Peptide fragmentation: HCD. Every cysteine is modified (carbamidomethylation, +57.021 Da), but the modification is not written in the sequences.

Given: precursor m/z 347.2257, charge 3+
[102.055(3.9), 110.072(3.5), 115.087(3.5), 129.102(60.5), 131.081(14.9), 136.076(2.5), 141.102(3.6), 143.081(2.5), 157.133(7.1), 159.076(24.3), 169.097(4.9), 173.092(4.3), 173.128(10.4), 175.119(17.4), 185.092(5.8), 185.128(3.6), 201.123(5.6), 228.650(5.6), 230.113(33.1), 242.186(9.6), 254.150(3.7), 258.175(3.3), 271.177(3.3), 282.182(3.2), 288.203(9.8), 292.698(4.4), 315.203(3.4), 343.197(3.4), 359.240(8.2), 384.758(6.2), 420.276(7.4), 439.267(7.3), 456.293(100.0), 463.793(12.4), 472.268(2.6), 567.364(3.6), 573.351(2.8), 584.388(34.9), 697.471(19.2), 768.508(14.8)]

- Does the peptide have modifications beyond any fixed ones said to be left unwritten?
  None.

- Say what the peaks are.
  175.119 y1 +R, 288.203 y2 +L, 359.240 y3 +A, 456.293 y4 +P, 228.650 y4++, 697.471 y6 +LK, 768.508 y7 +A, 384.758 y7++, 420.276 y8++ +A, 463.793 y9++ +S, 201.123 b2 +IS, 343.197 b4 +AA, 271.177 y2-NH3, 439.267 y4-NH3, 567.364 y5-NH3, 254.150 b3-H2O, 173.128 a2, 315.203 a4, 115.087 int(AA-CO), 131.081 int(SA-CO), 141.102 int(PA-CO), 143.081 int(AA), 157.133 int(AL-CO), 159.076 int(SA), 169.097 int(PA), 185.128 int(AL), 230.113 int(SAA), 242.186 int(LK), 282.182 int(PAL)

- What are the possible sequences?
  ISAALKPALR - 0.99

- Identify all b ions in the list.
  b2 and b4.

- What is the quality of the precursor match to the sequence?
  m/z (calc) = 347.2256; error = +0.3 ppm.

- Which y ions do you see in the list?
  y1, y2, y3, y4, y6, y7, y8 and y9.